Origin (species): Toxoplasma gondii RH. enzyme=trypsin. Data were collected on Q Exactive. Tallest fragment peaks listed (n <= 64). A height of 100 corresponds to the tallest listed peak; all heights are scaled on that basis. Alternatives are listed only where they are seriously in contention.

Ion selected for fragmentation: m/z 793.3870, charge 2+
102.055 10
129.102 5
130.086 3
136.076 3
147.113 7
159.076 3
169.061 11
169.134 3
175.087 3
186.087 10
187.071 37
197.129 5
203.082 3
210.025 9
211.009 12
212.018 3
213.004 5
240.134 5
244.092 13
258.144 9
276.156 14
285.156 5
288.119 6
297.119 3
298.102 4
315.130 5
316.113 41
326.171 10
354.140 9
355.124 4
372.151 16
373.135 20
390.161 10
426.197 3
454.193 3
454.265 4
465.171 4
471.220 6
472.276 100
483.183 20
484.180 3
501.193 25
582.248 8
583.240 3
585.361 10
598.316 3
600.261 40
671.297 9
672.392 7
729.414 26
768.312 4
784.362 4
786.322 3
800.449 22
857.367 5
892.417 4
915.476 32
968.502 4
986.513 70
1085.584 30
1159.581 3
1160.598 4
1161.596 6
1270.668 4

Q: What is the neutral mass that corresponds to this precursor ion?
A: Subtract 1.00728 from the m/z and multiply the result by 2: 1584.759 Da.

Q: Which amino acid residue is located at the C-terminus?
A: Lysine, written K.

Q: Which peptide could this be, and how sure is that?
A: (ac)-SGEGQVADAGSLPVEK
Chance of being right: 99%

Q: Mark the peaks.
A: a1 at 102.06, y1-H2O at 129.10, y1-NH3 at 130.09, y1 at 147.11, a2 at 159.08, b2-H2O at 169.06, internal PV-CO at 169.13, internal GQ at 186.09, b2 at 187.07, internal PV at 197.13, internal GEG at 244.09, y2-H2O at 258.14, y2 at 276.16, internal GQV at 285.16, a3 at 288.12, internal EGQ-H2O at 297.12, b3-H2O at 298.10, internal EGQ at 315.13, b3 at 316.11, internal PVE at 326.17, b4-H2O at 355.12, internal GEGQ at 372.15, b4 at 373.14, y4-H2O at 454.27, y4 at 472.28, b5-H2O at 483.18, b5 at 501.19, b6-H2O at 582.25, b6-NH3 at 583.24, y5 at 585.36, y12-H2O^2 at 598.32, b6 at 600.26, b7 at 671.30, y6 at 672.39, y7 at 729.41, b8-H2O at 768.31, b8 at 786.32, y8 at 800.45, b9 at 857.37, y9 at 915.48, y10-H2O at 968.50, y10 at 986.51, y11 at 1085.58, y13 at 1270.67